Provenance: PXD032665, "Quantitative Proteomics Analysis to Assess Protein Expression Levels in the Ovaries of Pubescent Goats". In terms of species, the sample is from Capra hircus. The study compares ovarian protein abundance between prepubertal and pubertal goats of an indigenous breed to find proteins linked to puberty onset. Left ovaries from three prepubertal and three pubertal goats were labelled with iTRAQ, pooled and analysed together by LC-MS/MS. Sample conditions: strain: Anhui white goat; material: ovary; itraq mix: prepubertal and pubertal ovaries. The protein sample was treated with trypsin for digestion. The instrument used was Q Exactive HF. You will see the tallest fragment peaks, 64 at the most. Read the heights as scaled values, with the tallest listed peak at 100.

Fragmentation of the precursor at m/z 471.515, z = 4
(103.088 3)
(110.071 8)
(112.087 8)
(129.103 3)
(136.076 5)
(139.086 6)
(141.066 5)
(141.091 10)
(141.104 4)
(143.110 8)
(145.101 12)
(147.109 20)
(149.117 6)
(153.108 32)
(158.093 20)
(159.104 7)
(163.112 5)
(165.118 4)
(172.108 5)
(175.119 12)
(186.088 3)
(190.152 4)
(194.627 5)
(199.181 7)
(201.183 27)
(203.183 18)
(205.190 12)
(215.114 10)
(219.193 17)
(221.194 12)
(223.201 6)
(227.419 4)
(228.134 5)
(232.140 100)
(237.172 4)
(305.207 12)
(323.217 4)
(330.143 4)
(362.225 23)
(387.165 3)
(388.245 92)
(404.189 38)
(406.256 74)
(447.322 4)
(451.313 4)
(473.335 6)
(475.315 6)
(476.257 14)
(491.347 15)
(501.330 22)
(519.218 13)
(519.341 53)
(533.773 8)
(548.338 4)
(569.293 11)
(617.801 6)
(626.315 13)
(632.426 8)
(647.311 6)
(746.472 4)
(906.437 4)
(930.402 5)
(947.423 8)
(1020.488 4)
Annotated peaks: imm R-17 112.087 | y1-17 158.093 | y1 175.119 | NA internal 186.088 | y2-17 215.114 | IN internal 228.134 | y2 232.140 | y3-17 330.143 | y4-17 387.165 | y4 404.189 | b1 406.256 | y6^2 476.257 | a2 491.347 | b2-18 501.330 | y5 519.218 | b2 519.341 | y7^2 533.773 | DK[+304.2054] internal 548.338 | y8^2 569.293 | y9-17^2 617.801 | y9^2 626.315 | b3 632.426 | b4 746.472
Top hit: [+304.2054]-TIINADK[+304.2054]DGDGR
Confidence: near certain, 99%
Mods: an iTRAQ 8-plex tag on the N-terminus and an iTRAQ 8-plex tag on K7
Elemental formula: C65[13C]14H135N23[15N]2O27
Bond coverage: 10 of 11
Neutral mass: 1882.031 Da